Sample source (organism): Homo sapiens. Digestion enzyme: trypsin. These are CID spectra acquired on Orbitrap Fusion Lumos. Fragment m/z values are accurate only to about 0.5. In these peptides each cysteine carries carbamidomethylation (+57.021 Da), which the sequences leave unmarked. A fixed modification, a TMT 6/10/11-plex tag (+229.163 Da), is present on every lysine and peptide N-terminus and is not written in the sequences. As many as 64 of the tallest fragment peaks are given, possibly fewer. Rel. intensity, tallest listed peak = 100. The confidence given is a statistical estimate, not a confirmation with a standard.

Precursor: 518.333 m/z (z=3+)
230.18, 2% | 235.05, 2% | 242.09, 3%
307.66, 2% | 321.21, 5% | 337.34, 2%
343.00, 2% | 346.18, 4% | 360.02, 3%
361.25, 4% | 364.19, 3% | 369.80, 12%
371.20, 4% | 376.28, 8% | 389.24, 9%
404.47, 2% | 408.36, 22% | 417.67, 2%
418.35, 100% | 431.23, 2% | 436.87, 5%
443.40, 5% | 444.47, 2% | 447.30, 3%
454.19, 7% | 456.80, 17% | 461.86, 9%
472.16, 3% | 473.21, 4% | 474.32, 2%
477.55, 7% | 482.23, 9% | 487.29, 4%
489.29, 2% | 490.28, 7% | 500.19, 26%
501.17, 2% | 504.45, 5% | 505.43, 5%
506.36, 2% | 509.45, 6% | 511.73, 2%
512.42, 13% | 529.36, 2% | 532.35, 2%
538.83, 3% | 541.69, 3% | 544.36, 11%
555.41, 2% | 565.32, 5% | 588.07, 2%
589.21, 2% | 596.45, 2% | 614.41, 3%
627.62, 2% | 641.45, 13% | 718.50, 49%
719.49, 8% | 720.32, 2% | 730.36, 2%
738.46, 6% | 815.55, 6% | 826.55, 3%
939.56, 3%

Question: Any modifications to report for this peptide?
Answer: No, nothing to report.

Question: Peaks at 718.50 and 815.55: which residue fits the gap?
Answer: A gap of 97.05 fits proline (P), residue mass 97.05.

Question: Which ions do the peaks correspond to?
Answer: 369.80 y5^2 | 376.28 y1 | 408.36 b5^2 | 418.35 y6^2 | 447.30 y2 | 456.80 b6^2 | 500.19 y7^2 | 505.43 b7^2 | 512.42 precursor-H2O^3 | 544.36 y3 | 555.41 b3 | 641.45 y4 | 718.50 b4 | 719.49 b4+i | 738.46 y5 | 815.55 b5

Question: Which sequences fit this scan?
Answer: LIVYPPPPAK, confident, 99%

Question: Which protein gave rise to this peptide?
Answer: Sentrin-specific protease 6 (SENP6, Q9GZR1), residues 654 to 663.

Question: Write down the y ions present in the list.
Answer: y1, y2, y3, y4, y5, y6 and y7.

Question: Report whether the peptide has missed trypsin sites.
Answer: None were missed.